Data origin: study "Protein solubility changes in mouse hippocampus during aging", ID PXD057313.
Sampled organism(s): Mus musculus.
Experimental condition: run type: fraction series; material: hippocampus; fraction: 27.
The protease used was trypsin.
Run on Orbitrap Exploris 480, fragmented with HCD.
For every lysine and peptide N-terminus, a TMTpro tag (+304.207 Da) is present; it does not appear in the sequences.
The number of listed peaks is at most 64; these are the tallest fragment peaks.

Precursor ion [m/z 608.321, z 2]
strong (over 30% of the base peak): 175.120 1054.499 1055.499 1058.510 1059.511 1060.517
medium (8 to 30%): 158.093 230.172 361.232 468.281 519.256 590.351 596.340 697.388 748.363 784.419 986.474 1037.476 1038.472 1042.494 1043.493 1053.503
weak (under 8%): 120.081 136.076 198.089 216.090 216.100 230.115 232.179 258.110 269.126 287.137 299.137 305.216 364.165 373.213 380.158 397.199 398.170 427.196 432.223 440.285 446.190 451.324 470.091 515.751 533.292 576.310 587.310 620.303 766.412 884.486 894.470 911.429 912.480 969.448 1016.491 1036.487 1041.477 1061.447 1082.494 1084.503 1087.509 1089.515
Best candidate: YQTSQER
ID confidence: 0.99
Elemental formula: C45[13C]7H83N13[15N]2O18; Theoretical neutral mass: 1214.6216 Da; Explained intensity: 25%; Backbone bonds with an ion: 6 of 6; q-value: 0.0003; From protein: Ubiquitin carboxyl-terminal hydrolase 32 (Usp32, F8VPZ3); Species: Mus musculus
Fragment assignments: 136.076: immonium Y, 158.093: y1-NH3, 175.120: y1, 287.137: y2-NH3, 305.216: cleaved tag, 432.223: y3, 440.285: a1, 446.190: internal TSQE, 468.281: b1, 519.256: y4, 596.340: b2, 620.303: y5, 697.388: b3, 748.363: y6, 766.412: b4-H2O, 784.419: b4, 884.486: a5, 894.470: b5-H2O, 912.480: b5